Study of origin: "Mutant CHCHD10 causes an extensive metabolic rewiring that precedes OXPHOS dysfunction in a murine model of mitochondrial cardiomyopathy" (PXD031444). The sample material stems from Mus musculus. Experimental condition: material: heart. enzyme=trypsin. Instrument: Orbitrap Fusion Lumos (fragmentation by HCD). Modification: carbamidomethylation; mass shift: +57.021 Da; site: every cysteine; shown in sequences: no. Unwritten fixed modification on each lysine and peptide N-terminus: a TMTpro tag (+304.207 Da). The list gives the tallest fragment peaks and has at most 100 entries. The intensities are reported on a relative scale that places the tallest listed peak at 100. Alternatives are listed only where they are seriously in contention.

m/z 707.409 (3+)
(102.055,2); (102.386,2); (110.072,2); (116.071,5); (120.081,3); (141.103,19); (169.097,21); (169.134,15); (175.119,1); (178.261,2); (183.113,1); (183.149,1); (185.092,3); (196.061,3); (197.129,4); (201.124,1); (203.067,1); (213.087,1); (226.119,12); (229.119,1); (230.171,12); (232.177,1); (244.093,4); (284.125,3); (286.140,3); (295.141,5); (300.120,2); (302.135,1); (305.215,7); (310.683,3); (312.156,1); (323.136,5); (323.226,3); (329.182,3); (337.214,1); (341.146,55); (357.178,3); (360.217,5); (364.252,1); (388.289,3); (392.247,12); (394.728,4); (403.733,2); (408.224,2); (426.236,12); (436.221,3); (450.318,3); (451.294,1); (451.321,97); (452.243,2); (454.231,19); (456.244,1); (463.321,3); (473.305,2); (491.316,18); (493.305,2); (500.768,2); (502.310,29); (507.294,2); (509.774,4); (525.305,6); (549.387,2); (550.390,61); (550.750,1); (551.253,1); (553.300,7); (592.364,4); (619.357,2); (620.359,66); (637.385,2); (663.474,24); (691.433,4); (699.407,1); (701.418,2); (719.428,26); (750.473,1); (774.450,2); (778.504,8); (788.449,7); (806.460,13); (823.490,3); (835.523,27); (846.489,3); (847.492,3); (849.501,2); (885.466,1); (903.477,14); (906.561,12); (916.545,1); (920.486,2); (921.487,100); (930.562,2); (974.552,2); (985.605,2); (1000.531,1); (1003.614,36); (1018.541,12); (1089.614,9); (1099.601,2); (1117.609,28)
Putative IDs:
1) SVEVSDPVPAGDLVK 99%
PTMs: only the fixed ones
Chemical formula: C82[13C]14H160N18[15N]4O30
Theoretical neutral mass: 2119.2022 Da
Bonds covered: 14 of 14
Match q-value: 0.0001
Protein's organism: Mus musculus
Order not fixed by the main ion series: none
Fragment assignments: y1 at 451.321; y2 at 550.390; y3 at 663.474; y4 at 778.504; y5 at 835.523; y6 at 906.561; y7 at 1003.614; y7++ at 502.310; b1 at 392.247; b2 at 491.316; b3 at 620.359; b4 at 719.428; b5 at 806.460; b6 at 921.487; b7 at 1018.541; b8 at 1117.609; y7-H2O at 985.605; y7-H2O++ at 493.305; b2-H2O at 473.305; b5-H2O at 788.449; b6-H2O at 903.477; b7-H2O at 1000.531; b8-H2O at 1099.601; a1 at 364.252; a2 at 463.321; a3 at 592.364; a4 at 691.433; a8 at 1089.614; int. PA-CO at 141.103; int. PA at 169.097; int. PV-CO at 169.134; int. DP-CO at 185.092; int. PV at 197.129; int. VE-CO at 201.124; int. SD at 203.067; int. DP at 213.087; int. PAG at 226.119; int. VE at 229.119; int. AGD at 244.093; int. VSD-H2O at 284.125; int. GDL at 286.140; int. SDP at 300.120; int. VSD at 302.135; int. DPV at 312.156; int. PAGD at 341.146; int. AGDL at 357.178; int. PAGDL at 454.231; int. PAGDLV at 553.300; immonium E at 102.055; tag ion at 305.215